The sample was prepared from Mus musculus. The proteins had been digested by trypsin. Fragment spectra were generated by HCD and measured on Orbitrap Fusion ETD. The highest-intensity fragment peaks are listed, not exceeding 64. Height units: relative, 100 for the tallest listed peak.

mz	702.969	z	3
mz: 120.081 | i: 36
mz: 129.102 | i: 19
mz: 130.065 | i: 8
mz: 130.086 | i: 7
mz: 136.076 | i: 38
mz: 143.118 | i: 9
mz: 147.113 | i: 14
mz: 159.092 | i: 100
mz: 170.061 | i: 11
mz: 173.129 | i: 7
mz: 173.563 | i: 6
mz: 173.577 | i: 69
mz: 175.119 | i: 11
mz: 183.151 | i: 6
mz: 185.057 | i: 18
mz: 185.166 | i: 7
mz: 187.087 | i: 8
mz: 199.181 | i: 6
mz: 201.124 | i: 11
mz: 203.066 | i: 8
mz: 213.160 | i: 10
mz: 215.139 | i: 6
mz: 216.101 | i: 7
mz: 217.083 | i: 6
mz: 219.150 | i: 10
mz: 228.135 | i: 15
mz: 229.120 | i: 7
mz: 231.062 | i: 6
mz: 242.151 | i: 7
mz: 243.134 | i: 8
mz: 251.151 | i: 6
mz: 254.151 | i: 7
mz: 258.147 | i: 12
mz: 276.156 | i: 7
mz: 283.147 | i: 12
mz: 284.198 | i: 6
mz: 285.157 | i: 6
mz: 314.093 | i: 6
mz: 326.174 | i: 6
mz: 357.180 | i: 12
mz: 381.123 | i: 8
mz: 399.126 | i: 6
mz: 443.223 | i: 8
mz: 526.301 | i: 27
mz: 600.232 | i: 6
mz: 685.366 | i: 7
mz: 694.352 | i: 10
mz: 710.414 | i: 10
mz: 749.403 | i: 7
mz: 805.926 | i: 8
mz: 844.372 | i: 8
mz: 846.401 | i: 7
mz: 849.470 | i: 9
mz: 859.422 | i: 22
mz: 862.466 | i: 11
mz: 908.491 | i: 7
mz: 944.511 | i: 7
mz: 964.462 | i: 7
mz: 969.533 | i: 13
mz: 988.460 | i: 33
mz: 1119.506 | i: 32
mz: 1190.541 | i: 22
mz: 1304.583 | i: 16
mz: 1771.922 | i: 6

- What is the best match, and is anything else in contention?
  DDWESGLNAMEC[Methylthio]ALHLEK - 0.99

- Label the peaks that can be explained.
  129.10 (y1-H2O) | 130.09 (y1-NH3) | 147.11 (y1) | 159.09 (immonium W) | 203.07 (a2) | 231.06 (b2) | 258.15 (y2-H2O) | 276.16 (y2) | 285.16 (int. GLN) | 526.30 (y4) | 859.42 (y7) | 988.46 (y8) | 1119.51 (y9) | 1190.54 (y10) | 1304.58 (y11)

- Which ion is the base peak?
  The peak at m/z 159.092 belongs to immonium W, i.e. the immonium ion of tryptophan.

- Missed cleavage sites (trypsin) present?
  It has none.

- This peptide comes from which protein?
  Ferritin heavy chain (Fth1, P09528), residues 92 to 109.